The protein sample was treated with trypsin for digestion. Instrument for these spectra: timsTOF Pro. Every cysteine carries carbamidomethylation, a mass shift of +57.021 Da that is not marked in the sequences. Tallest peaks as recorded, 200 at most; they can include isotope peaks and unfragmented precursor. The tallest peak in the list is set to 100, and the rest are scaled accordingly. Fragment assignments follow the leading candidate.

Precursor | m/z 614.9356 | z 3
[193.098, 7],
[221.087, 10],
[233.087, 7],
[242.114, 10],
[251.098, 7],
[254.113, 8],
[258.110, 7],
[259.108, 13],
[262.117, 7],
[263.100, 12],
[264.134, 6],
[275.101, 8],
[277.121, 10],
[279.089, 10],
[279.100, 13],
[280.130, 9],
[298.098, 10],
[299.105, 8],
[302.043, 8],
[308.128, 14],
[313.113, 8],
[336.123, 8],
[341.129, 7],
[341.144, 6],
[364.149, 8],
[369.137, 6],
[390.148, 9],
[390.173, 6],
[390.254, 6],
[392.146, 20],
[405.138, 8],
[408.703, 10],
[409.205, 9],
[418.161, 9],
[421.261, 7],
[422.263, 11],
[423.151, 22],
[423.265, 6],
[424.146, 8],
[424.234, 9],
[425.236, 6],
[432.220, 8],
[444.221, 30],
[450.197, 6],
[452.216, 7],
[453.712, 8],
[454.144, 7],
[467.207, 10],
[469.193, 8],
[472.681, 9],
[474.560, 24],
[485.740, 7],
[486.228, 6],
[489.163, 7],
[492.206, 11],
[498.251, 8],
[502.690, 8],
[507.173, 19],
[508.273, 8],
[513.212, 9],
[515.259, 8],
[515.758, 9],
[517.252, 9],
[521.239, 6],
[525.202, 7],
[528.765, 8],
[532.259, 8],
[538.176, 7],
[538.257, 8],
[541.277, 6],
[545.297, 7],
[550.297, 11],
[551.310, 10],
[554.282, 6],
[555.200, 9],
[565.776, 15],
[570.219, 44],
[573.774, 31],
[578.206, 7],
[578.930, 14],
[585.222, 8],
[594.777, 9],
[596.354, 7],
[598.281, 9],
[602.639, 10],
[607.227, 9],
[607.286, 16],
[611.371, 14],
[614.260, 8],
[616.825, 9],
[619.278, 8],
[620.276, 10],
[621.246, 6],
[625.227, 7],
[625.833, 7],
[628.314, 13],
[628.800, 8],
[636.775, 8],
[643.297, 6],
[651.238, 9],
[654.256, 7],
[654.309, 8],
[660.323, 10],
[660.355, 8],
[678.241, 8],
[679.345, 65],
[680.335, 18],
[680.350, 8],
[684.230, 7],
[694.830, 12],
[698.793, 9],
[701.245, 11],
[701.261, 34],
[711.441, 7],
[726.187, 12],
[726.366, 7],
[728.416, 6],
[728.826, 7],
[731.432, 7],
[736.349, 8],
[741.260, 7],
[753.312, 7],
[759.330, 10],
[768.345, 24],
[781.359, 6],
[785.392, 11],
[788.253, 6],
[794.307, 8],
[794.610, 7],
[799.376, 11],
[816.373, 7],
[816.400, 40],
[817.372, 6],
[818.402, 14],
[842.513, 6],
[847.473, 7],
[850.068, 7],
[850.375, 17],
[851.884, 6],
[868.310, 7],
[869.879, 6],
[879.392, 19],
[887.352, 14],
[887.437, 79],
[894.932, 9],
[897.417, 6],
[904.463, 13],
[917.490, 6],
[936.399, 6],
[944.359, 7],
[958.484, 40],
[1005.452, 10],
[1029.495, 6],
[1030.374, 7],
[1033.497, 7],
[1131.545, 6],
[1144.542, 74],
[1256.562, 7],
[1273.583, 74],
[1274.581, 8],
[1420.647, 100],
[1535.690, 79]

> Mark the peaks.
internal DAA 258.11 | internal FE-H2O 259.11 | internal FE 277.12 | internal YD 279.10 | a3 280.13 | b3 308.13 | internal DFE 392.15 | b4-H2O 405.14 | y6++ 408.70 | y6++ isotope 409.21 | y3 421.26 | b4 423.15 | y7++ 444.22 | internal DFED 507.17 | y9++ 515.26 | y9++ isotope 515.76 | y4 550.30 | b5 570.22 | y5 679.35 | y5 isotope 680.35 | y13-H2O++ 759.33 | y13++ 768.35 | y6-NH3 799.38 | y6 816.40 | y15-NH3++ 869.88 | y7 887.44 | y8 958.48 | y9 1029.50 | y10 1144.54 | y11-NH3 1256.56 | y11 1273.58 | y11 isotope 1274.58 | y12 1420.65 | y13 1535.69

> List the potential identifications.
SGYDFEDAAAHEEFVR
Conf.: very high

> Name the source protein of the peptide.
Cold shock protein cspD (cspD, A0A0H3C7D5), residues 2 to 17.

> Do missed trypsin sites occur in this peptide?
Zero missed sites.

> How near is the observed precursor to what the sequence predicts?
Theoretical m/z 614.9358; mass error -0.4 ppm.